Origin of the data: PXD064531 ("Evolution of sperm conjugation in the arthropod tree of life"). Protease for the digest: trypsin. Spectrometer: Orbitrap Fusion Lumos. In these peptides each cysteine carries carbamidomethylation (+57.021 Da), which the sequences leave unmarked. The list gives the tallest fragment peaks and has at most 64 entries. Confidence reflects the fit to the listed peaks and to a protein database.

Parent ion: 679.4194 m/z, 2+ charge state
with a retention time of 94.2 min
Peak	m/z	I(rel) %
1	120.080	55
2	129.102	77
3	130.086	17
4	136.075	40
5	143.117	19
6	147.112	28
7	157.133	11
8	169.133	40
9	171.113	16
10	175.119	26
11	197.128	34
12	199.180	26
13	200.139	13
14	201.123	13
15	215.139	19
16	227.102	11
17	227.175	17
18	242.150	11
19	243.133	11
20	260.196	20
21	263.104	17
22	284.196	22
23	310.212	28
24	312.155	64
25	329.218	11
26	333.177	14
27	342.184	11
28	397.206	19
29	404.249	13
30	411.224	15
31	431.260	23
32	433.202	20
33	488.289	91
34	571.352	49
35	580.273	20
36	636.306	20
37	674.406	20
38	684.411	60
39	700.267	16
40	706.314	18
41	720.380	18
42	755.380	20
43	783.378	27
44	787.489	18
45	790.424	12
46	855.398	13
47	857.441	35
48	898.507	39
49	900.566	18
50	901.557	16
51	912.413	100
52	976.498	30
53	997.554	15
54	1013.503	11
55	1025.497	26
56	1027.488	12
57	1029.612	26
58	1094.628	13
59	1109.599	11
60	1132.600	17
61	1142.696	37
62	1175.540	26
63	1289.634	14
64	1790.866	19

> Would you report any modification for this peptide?
No modifications to list.

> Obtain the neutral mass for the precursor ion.
1356.824 Da; that is (m/z − 1.00728) times 2.

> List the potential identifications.
1. SKLELLAETLLK [0.99]

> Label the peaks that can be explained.
mz,ion
147.112,y1
260.196,y2
674.406,y6
787.489,y7
900.566,y8
1029.612,y9
1142.696,y10
329.218,b3
571.352,b5
129.102,y1-H2O
130.086,y1-NH3